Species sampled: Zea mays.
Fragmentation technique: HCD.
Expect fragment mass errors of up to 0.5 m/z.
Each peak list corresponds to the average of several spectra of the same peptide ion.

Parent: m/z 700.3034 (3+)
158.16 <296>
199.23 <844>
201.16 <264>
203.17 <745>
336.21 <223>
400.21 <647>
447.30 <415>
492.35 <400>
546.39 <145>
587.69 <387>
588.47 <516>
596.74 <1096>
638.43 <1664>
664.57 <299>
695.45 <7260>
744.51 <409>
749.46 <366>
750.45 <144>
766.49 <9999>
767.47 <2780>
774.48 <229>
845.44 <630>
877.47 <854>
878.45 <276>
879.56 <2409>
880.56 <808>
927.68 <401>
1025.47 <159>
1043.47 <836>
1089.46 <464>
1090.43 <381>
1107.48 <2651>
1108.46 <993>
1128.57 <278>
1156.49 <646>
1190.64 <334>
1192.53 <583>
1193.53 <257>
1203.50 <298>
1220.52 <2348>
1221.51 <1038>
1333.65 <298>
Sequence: DDDTNFHM(ox)DLIAGFANMR
Chance of being right: 0.90
Could also be: nothing close
Calculated monoisotopic mass: 2097.8884 Da | Matched intensity: 79% | Order taken from the database: N5-H7, M8-D9, F14-R18
Ions assigned: {"158.16": "y1-NH3", "203.17": "a2", "447.30": "b4", "638.43": "y5", "695.45": "y6", "749.46": "y7-NH3", "750.45": "y7-NH3 13C", "766.49": "y7", "767.47": "y7 13C", "845.44": "b7", "877.47": "y15++", "879.56": "y8", "880.56": "y8 13C", "1089.46": "b9-H2O", "1107.48": "b9", "1108.46": "b9 13C", "1203.50": "b10-NH3", "1220.52": "b10", "1221.51": "b10 13C", "1333.65": "b11"}